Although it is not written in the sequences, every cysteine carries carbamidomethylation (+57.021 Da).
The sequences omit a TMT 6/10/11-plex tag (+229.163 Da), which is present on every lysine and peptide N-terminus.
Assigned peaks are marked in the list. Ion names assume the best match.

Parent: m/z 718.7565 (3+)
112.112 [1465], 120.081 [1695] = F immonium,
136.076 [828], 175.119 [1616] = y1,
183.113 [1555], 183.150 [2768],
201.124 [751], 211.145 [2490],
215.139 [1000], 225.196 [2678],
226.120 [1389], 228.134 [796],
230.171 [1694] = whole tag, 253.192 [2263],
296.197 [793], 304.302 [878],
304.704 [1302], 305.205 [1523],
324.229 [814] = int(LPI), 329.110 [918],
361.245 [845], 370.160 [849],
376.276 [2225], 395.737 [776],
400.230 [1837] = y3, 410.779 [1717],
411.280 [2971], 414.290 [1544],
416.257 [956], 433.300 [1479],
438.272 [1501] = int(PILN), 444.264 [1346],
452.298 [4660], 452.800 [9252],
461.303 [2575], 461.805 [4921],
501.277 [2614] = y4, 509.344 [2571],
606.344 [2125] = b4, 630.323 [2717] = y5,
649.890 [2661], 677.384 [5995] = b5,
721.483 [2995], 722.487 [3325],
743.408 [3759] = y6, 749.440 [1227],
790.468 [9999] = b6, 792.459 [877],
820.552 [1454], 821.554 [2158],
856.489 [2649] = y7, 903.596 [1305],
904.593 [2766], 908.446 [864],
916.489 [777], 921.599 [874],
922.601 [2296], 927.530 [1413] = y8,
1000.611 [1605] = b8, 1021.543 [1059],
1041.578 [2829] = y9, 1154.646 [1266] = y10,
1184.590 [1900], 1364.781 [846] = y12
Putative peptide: TGAFALPILNALLETPQR [99%]
Modified residues: only the fixed ones; Molecular formula: C96[13C]4H165N24[15N]O27; Calculated mass: 2153.2411 Da; Precursor error: +3.0 ppm; Order not fixed by the main ion series: T1-F4, P7-I8, P16-Q17

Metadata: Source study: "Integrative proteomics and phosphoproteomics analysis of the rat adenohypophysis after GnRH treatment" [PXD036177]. The biological source of the sample is Rattus norvegicus. The sample: material: adenohypophysis; multiplexed conditions: negative control and GnRH (gonadorelin) treated. Cleavage enzyme: trypsin. How were the spectra acquired? On Q Exactive HF, using HCD.